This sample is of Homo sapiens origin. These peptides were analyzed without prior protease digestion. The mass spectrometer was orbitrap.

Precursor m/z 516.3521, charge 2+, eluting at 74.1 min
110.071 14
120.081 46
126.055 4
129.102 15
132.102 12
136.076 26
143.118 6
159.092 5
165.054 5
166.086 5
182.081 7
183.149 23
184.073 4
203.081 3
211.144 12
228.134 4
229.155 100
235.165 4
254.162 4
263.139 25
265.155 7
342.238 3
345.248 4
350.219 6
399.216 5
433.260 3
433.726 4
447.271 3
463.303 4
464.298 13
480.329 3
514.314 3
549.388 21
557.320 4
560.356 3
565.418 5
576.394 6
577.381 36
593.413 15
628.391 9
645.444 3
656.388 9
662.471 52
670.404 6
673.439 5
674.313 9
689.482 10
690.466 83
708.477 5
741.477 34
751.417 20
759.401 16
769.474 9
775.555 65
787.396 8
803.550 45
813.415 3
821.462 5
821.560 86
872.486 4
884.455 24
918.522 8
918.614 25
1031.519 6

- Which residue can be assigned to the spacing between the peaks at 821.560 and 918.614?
  The difference is 97.054, which corresponds to proline (P), residue mass 97.053.

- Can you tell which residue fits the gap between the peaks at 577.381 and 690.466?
  A residue mass of 113.084, that of leucine or isoleucine (L/I), matches the observed gap of 113.085.

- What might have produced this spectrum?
  LPLRPIIPL (confidence 0.95) or PRPLLLLPL (confidence 0.05)
Different peptides fit this precursor.

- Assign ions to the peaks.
  132.102 (y1), 183.149 (a2), 211.144 (b2), 229.155 (y2), 254.162 (RP internal), 342.238 (y3), 463.303 (b4-NH3), 464.298 (PLRP internal), 480.329 (b4), 549.388 (a5), 560.356 (b5-NH3), 577.381 (b5), 662.471 (a6), 673.439 (b6-NH3), 690.466 (b6), 708.477 (y6), 775.555 (a7), 803.550 (b7), 821.560 (y7), 918.614 (y8)

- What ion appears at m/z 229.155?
  The peak at m/z 229.155 is the ion y2, which here means the last 2 residues (PL), charge 1+.

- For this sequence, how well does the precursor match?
  theoretical_mz=516.3524; error=-0.6 ppm.

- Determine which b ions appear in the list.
  b2, b4, b5, b6 and b7.